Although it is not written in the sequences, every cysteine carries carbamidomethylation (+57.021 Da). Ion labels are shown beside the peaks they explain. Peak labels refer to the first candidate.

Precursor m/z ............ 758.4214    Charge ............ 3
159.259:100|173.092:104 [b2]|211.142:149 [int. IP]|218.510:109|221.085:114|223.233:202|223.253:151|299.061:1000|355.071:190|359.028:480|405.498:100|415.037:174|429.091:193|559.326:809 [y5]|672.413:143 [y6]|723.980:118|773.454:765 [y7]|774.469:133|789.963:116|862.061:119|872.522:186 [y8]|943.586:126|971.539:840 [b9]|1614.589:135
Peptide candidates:
- TASIKVIEEIMDAVTIPIMAK - 0.90
Molecular formula: C101H177N23O31S2
Precursor error: +0.1 ppm
Cleavages seen: 6 of 20
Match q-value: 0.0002
Protein match: Pyridoxal 5'-phosphate synthase subunit PdxS (pdxS, A0A060HUX4)
Location: 86-106
Measured neutral mass: 2272.242 Da
Order not fixed by the main ion series: T1-A2, S3-E9, I10-A13, P17-K21

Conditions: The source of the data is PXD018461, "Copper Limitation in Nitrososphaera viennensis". Sample species: Nitrososphaera viennensis EN76. Sample conditions: strain: EN76; material: cells; treatment: copper limitation (TETA chelator); time: 13 days; extract: TRIzol protein extract. Cleavage enzyme: trypsin. What were the spectra measured on? Q Exactive Plus. Peaks come from MaxQuant's processed lists, in which most multiply charged fragments are given as 1+.